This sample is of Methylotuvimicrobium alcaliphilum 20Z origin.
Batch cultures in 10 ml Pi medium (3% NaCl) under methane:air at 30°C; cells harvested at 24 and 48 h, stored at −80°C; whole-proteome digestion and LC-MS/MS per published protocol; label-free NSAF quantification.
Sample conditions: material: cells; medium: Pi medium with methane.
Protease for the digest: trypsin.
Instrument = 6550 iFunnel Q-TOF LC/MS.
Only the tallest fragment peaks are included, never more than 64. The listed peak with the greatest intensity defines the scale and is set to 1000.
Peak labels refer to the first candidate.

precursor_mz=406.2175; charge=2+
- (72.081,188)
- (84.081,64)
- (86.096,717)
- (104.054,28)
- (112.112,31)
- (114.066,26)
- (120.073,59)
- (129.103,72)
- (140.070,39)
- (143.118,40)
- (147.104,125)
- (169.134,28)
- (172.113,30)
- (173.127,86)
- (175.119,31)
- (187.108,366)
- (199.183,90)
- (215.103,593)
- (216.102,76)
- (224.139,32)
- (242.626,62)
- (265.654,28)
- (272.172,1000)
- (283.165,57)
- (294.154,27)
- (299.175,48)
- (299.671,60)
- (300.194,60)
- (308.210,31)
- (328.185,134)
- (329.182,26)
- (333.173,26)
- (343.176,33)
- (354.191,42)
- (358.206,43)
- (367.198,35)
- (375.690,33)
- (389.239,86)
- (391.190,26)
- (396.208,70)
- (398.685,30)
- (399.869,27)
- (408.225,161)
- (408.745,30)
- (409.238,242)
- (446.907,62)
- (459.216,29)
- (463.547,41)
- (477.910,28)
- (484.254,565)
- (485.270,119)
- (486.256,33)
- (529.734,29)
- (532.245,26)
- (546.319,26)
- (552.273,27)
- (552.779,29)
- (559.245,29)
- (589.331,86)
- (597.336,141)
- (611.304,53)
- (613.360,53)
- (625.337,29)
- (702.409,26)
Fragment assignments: [(175.119, "y_1"), (272.172, "y_2"), (484.254, "y_4"), (242.626, "y_4(2+)"), (597.336, "y_5"), (299.175, "y_5(2+)"), (215.103, "b_2"), (328.185, "b_3"), (187.108, "a_2"), (300.194, "a_3"), (72.081, "Imm-V"), (86.096, "Imm-L/I")]
Match: DVIPDPR
Confidence: 80%
Also possible: another sequence or form 20%